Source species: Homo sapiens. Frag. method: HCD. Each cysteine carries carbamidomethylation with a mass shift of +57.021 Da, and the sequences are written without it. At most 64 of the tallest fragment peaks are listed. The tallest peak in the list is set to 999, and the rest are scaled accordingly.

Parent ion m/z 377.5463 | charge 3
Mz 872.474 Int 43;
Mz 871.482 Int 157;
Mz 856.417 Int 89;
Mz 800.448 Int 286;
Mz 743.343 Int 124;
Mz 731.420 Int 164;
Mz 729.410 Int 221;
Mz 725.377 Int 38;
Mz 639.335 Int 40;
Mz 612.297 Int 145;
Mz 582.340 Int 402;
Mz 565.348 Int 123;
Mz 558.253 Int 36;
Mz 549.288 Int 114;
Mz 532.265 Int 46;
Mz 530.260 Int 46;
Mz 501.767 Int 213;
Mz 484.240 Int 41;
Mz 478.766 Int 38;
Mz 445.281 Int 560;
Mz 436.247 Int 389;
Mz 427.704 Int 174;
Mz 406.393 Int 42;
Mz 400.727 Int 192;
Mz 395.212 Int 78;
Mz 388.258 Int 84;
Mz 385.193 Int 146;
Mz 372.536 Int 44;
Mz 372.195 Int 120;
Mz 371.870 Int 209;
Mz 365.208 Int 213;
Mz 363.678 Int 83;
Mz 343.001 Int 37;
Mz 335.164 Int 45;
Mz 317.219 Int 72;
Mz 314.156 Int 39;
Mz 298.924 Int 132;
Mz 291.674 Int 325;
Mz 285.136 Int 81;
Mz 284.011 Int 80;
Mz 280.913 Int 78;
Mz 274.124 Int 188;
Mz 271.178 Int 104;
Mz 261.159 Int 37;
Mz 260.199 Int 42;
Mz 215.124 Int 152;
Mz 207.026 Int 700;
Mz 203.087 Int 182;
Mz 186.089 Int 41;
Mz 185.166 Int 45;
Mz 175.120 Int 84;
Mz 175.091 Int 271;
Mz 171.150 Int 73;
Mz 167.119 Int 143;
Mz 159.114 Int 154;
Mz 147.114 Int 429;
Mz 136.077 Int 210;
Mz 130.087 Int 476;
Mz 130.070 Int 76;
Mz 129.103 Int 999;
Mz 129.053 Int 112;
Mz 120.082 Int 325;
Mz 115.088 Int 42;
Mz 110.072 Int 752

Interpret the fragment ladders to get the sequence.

For precursor m/z 377.5463 and charge 3+: neutral mass 1129.617 Da.

y ladder, starting at 19.018 for water plus a proton, read from the C-terminus:
y1 147.114: +128.096 = K
y2 260.199: +113.085 = L/I
y3 317.219: +57.020 = G
y4 388.258: +71.039 = A
y5 445.281: +57.023 = G
y6 582.340: +137.059 = H
y7 729.410: +147.070 = F
y8 800.448: +71.038 = A
y9 871.482: +71.034 = A
Last y ion to whole peptide (MH+): 259.14 = a gap (could be K + M, in either order)

These steps get as far as [gap 259.14]AAFHGAGLK, leaving the gaps open. Any L could be I.

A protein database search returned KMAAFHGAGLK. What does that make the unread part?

Gap 259.14 -> KM (259.135)
The peptide's calculated mass is 1129.607 Da.

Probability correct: 99%
Marked peaks: 129.103 (y1-H2O); 110.072 (imm. H); 445.281 (y5); 130.087 (y1-NH3); 147.114 (y1); 582.340 (y6); 436.247 (y9++); 120.082 (imm. F); 291.674 (y6++); 800.448 (y8); 175.091 (MA-CO internal); 729.410 (y7); 365.208 (y7++); 501.767 (y10++); 371.870 (precursor-NH3+++); 400.727 (y8++); 274.124 (MAA internal); 203.087 (MA internal); 427.704 (b9-NH3++); 871.482 (y9); 159.114 (y3++); 385.193 (b4-NH3); 549.288 (b5); 388.258 (y4); 363.678 (b7-NH3++); 285.136 (FH internal); 317.219 (y3); 532.265 (b5-NH3); 335.164 (b6-NH3++); 260.199 (y2); 186.089 (GAG internal); 314.156 (b3-NH3)